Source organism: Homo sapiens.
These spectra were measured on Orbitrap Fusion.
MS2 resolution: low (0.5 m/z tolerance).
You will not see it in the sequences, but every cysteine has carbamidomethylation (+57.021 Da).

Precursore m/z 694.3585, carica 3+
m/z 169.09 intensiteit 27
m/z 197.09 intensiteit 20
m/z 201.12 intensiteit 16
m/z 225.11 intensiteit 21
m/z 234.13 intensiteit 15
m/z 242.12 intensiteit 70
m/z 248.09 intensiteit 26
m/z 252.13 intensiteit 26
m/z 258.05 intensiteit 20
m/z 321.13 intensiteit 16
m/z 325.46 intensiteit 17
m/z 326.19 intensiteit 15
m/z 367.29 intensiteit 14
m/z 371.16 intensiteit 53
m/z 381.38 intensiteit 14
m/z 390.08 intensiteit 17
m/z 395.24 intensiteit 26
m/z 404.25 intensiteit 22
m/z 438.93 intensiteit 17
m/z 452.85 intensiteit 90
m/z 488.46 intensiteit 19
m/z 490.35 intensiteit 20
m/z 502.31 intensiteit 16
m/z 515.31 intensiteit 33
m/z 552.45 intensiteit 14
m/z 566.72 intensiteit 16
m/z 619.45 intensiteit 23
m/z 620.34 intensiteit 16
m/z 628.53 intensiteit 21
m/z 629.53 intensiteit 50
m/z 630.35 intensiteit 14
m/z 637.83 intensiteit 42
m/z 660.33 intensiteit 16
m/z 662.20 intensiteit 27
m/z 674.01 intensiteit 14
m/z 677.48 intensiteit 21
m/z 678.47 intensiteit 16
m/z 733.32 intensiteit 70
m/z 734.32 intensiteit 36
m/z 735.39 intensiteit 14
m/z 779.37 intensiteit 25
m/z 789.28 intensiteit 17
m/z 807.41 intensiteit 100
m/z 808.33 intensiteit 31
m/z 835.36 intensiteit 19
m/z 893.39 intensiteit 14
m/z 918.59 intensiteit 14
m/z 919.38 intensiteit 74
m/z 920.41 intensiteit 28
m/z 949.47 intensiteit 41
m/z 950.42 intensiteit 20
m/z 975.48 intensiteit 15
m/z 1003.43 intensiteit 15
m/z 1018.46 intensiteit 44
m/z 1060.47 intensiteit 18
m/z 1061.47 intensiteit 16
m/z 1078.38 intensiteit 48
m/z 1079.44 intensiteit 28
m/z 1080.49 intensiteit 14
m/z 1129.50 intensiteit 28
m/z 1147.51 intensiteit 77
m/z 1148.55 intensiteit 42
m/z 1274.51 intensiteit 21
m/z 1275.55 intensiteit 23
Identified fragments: y(4)+ at 490.35; y(5)+ +E at 619.45; y(7)+ +TD at 835.36; y(8)+ +N at 949.47; y(9)+ +E at 1078.38; y(11)+ +PV at 1274.51; y(11)++ at 637.83; b(4)+ at 515.31; b(4)++ at 258.05; b(6)+ +YE at 807.41; b(6)++ at 404.25; b(7)++ +P at 452.85; b(8)+ +V at 1003.43; b(8)++ at 502.31; b(9)++ +E at 566.72; y(9)-H2O+ at 1060.47; b(5)-H2O+ at 660.33; a(6)+ at 779.37; b(6)+ M+1 at 808.33; y(8)+ M+1 at 950.42; y(9)+ M+1 at 1079.44
Interpretation: R[Label:13C(6)15N(4)]K[Label:13C(6)15N(2)]PDYEPVENTDEAQK[Label:13C(6)15N(2)]K[Label:13C(6)15N(2)] 0.99
PTMs: a heavy SILAC label on R1, a heavy SILAC label on K2, a heavy SILAC label on K16 and a heavy SILAC label on K17; Calculated monoisotopic mass: 2080.0527 Da; Protein match: ADP-ribosylation factor GTPase-activating protein 3 (ARFGAP3, Q9NP61); Residues: 404-420; Species: Homo sapiens